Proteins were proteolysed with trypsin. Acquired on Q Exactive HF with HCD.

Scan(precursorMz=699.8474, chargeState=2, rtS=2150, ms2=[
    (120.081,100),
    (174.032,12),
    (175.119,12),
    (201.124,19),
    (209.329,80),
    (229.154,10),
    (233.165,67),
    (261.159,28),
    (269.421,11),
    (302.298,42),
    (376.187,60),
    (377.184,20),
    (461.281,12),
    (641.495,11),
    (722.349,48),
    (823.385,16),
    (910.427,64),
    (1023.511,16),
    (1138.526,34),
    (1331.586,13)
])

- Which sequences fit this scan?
  #1 FLDISTPSEAYR, 99%

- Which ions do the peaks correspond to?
  * 120.081 = imm. F
* 175.119 = y1
* 201.124 = int. IS
* 233.165 = a2
* 261.159 = b2
* 376.187 = b3
* 722.349 = y6
* 823.385 = y7
* 910.427 = y8
* 1023.511 = y9
* 1138.526 = y10

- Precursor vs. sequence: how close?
  With a calculated m/z of 699.8486, the error comes to -1.7 ppm.

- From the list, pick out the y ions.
  y1, y6, y7, y8, y9 and y10.

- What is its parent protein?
  NAD-specific glutamate dehydrogenase (G6F51_009878, A0A9P6Y3G0, Rhizopus oryzae), residues 130 to 141; it is shared, with other genes numbering 3.

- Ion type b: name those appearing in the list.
  b2 and b3.